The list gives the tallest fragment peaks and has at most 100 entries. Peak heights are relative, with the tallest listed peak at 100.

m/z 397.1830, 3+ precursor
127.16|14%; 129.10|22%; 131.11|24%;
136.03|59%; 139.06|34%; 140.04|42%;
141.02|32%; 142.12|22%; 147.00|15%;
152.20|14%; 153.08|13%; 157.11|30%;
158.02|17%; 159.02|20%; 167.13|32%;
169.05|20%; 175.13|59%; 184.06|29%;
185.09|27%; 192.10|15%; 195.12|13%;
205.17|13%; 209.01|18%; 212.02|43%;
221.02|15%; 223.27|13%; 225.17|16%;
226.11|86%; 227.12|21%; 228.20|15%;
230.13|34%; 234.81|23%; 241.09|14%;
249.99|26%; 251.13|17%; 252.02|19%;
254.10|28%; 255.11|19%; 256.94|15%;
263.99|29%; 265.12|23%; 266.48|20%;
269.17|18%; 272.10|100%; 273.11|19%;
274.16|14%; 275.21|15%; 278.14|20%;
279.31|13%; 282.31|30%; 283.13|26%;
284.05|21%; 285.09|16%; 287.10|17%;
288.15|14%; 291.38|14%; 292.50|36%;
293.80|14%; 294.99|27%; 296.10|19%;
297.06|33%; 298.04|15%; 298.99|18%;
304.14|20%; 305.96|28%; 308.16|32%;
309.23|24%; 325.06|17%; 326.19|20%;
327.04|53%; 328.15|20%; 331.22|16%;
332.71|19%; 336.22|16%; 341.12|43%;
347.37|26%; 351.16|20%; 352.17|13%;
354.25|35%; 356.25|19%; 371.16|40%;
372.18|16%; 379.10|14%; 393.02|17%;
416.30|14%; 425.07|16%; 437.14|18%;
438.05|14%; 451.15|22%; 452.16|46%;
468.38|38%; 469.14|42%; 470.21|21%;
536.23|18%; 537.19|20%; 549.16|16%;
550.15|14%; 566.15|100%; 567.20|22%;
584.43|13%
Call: QTPQAPQS(ph)PR
Confidence: 70%
Other possibilities: QT(ph)PQAPQSPR (confidence 30%)
These differ only in where the modification sits.
From protein: Nucleoprotein TPR (Tpr, F6ZDS4) | Precursor neutral mass: 1188.527 Da
Peak assignments for the first candidate: 175.13 y1 | 272.10 y2 | 230.13 b2 | 327.04 b3 | 341.12 y3-H3PO4 | 469.14 y4-H3PO4

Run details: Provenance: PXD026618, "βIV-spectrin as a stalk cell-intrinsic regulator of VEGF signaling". Sample: Mus musculus. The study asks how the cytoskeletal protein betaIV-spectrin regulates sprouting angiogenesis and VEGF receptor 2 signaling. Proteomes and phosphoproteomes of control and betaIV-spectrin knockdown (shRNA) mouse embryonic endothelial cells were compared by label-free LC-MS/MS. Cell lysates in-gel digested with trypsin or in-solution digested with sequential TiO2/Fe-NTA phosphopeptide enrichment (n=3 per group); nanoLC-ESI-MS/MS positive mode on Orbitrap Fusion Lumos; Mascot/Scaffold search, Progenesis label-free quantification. Conditions of this sample: material: endothelial cells; extract: phosphopeptide enrichment, TiO2. The measurements were made on Orbitrap Fusion Lumos. The fragment scans are low resolution (about ±0.5 m/z).